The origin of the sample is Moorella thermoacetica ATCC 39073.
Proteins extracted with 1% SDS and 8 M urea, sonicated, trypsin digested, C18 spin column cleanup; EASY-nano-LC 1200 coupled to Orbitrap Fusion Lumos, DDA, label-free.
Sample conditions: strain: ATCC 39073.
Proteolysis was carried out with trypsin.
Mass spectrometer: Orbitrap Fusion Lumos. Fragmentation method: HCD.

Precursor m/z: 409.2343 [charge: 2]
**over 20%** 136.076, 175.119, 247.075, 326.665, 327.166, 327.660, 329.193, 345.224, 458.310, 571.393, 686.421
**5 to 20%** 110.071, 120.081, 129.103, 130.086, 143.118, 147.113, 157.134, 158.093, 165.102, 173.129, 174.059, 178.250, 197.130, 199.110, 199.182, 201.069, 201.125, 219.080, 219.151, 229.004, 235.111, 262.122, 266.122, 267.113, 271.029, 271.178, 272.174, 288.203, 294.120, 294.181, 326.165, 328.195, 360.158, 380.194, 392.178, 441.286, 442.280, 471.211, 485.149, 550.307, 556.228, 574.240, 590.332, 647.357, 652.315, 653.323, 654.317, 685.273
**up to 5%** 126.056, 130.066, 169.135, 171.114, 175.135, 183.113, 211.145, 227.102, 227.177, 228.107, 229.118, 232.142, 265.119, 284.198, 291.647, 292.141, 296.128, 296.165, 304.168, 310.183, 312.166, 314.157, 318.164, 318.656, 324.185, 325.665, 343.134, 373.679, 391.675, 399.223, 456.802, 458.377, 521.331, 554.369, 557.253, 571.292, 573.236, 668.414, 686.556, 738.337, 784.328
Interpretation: MDLLGLR
Assignment confidence: very strong
Modifications: none
Calculated mass: 816.4528 Da
Error: +1.6 ppm
Neutral mass: 816.454 Da
Assigned peaks:
686.421	y(6)
571.393	y(5)
458.310	y(4)
345.224	y(3)
175.119	y(1)
247.075	b(2)
219.080	a(2)
360.158	b(3)
288.203	y(2)
158.093	y(1)-NH3
328.195	y(3)-NH3
441.286	y(4)-NH3
271.178	y(2)-NH3
668.414	y(6)-H2O
399.223	int(DLLG)
284.198	int(LLG)
554.369	y(5)-NH3